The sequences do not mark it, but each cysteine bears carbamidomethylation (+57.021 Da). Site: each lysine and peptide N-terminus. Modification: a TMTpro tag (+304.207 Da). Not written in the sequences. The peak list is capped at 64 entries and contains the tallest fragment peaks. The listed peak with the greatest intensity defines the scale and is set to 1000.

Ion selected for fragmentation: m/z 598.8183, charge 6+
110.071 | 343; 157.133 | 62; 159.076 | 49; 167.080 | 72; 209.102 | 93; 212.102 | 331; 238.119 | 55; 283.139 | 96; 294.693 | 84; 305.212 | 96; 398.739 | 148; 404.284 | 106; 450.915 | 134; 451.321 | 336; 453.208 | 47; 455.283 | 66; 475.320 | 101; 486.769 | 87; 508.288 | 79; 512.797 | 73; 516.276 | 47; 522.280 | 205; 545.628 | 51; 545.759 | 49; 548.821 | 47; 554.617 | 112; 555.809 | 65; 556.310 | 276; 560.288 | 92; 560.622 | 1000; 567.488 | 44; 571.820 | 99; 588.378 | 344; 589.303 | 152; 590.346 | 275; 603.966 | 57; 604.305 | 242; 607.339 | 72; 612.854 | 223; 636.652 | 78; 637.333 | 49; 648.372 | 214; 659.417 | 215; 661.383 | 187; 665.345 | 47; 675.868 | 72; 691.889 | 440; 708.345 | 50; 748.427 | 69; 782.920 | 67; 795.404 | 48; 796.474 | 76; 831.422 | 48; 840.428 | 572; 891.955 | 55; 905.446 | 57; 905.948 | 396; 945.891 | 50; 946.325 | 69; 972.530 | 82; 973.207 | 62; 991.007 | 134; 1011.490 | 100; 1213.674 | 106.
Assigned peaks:
y1 +K 451.321
y2 +H 588.378
y2^2 294.693
y3 +A 659.417
y4 +H 796.474
y4^2 398.739
y5^2 +L 455.283
y6^2 +D 512.797
y7^2 +S 556.310
y8^2 +L 612.854
y9^2 +A 648.372
y10^2 +S 691.889
y11^2 +L 748.427
b1 +V 404.284
b2 +A 475.320
b3 +D 590.346
b4 +A 661.383
b7 +LTN(-nh3) 972.530
b10 +AVA 1213.674
b11^2 +H 675.868
b13^2 +VD 782.920
b14^2 +D 840.428
b15^2 +M 905.948
b17^2 +PN 1011.490
b14-18^2 831.422
internal SA 159.076
internal AH 209.102
internal PN 212.102
internal PNA 283.139
internal SDLH 453.208
H immonium 110.071
tag ion 305.212
Putative peptide: VADALTN(-nh3)AVAHVDDMPNALSALSDLHAHK [70%]; alternatively something unlisted [30%]

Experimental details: Biological source: Homo sapiens. Conditions of this sample: run type: fraction series; material: spinal cord tissue; extract: high-pH reversed-phase peptide fraction; fraction: 87. Protease for the digest: trypsin. The fragmentation method was HCD, and the measurements were made on Orbitrap Astral.